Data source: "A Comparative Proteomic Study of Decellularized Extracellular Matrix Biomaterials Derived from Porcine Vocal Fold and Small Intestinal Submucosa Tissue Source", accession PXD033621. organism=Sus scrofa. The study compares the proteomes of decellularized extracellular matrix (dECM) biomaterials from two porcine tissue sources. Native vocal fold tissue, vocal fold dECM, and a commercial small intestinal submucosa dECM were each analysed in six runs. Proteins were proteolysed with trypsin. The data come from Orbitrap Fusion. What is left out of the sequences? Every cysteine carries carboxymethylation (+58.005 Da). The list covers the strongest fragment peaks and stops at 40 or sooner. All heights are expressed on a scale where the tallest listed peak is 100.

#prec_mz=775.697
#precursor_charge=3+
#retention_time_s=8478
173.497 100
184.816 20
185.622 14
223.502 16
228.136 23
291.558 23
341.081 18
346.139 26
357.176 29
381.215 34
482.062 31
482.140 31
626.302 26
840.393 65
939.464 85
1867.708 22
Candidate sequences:
1. INEFSISSFCTVVDVMNFSK, probability 90%
Formula: C103H157N23O34S2
Calculated monoisotopic mass: 2324.0705 Da
Cleavages seen: 6 of 19
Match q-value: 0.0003
Taxon: Sus scrofa
Order taken from the database: I1-N2, F4-V12, D14-V15, M16-N17, F18-K20
Marked peaks: b2 = 228.14 | b3 = 357.18 | y3 = 381.22 | y5 = 626.30 | y7 = 840.39 | y8 = 939.46